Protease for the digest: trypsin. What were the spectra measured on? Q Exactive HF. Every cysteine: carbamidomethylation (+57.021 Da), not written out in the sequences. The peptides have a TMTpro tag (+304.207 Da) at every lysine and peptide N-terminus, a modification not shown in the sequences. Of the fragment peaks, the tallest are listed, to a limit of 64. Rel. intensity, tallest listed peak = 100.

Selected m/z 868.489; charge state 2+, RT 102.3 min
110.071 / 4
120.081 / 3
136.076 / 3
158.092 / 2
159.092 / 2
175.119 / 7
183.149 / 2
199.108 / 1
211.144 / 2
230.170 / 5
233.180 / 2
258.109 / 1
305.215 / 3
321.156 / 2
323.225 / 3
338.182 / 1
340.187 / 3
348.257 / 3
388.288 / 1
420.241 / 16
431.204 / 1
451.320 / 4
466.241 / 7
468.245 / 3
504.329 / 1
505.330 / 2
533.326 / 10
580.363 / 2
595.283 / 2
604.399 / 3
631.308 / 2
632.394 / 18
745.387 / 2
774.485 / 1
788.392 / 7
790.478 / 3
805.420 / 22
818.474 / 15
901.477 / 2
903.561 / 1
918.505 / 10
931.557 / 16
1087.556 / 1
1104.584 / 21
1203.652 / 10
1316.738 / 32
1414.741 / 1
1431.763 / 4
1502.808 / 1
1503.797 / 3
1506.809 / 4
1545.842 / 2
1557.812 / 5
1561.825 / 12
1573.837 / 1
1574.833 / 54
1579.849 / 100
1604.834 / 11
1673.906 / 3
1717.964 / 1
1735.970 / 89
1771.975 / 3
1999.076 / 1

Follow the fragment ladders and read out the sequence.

Neutral mass 1734.963 Da (precursor m/z 868.489, 2+).

y ions in order from the C-terminus, measured from water plus a proton (19.018):
y1 175.119: +156.101 = R
y2 338.182: +163.063 = Y
y3 466.241: +128.059 = Q
y4 595.283: +129.042 = E
y6 805.420: +210.137 = a gap (could be L/I + P, in either order)
y7 918.505: +113.085 = L/I
y8 1104.584: +186.079 = W
y9 1203.652: +99.068 = V
y10 1316.738: +113.086 = L/I
Step from the last y ion to MH+: 419.23 = D with the terminal +304.21

b series | from N-terminus | start H+ (1.007):
b1 420.241: +419.234 = D with the terminal +304.21
b2 533.326: +113.085 = L/I
b3 632.394: +99.068 = V
b4 818.474: +186.080 = W
b5 931.557: +113.083 = L/I

What the steps support is DLVWL(210.137 Da)EQYR; they leave the rest open. L stands for leucine or isoleucine, which have the same mass.

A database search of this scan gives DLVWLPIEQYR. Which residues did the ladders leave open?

210.137 = PI (calculated 210.137)
Its calculated mass is 1734.963 Da, and the precursor gives 1734.963.

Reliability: high, 99%
Assignments: 1735.97 is p; 1316.74 is y10; 805.42 is y6; 1104.58 is y8; 632.39 is b3; 420.24 is b1; 931.56 is b5; 818.47 is b4; 533.33 is b2; 1203.65 is y9; 918.51 is y7; 175.12 is y1; 466.24 is y3; 788.39 is y6-NH3; 790.48 is a4; 305.22 is tag ion; 604.40 is a3; 136.08 is Imm-Y; 468.25 is int. PIEQ; 340.19 is int. PIE; 321.16 is y2-NH3; 159.09 is Imm-W; 158.09 is y1-NH3; 505.33 is a2; 901.48 is y7-NH3; 595.28 is y4; 631.31 is int. PIEQY; 903.56 is a5; 338.18 is y2; 1087.56 is y8-NH3